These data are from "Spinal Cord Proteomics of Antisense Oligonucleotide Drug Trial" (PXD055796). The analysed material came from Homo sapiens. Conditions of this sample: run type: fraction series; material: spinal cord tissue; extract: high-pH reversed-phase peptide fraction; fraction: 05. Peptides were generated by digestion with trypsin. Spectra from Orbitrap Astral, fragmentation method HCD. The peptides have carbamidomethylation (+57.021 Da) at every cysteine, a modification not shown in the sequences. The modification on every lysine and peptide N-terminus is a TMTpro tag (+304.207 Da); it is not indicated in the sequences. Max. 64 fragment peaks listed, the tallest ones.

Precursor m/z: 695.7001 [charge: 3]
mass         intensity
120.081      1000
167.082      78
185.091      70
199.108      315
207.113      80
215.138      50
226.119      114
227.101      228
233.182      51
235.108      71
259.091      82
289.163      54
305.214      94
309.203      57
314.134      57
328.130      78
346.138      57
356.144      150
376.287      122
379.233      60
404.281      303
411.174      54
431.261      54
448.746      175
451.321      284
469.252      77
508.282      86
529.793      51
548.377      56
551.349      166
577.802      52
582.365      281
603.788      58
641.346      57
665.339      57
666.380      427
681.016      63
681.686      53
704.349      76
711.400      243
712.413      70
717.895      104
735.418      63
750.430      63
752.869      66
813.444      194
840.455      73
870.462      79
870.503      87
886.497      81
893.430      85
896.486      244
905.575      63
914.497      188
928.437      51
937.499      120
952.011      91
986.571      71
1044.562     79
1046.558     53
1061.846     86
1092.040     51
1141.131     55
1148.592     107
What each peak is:
mz,ion
451.321,y1 +K
582.365,y2 +M
711.400,y3 +E
840.455,y4 +E
937.499,y5 +P
469.252,y5²⁺
404.281,b1 +V
551.349,b2 +F
666.380,b3 +D
813.444,b4 +F
914.497,b5 +T
1148.592,b7 +FS
896.486,b5-H2O
376.287,a1
886.497,a5
167.082,int SP-H2O
185.091,int SP
199.108,int PE-CO
207.113,int FS-CO
227.101,int PE
235.108,int FS
259.091,int EE
314.134,int SPE
356.144,int PEE
120.081,F immonium
305.214,intact tag
Assignment: VFDFTFSPEEMK, almost certain, 99%
PTMs: only the fixed ones
Explained intensity: 66%
Bond coverage: 10 of 11
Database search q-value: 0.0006
From protein: Aldo-keto reductase family 1 member A1 (AKR1A1, P14550)
Residues: 276-287
Order not fixed by the main ion series: F6-S7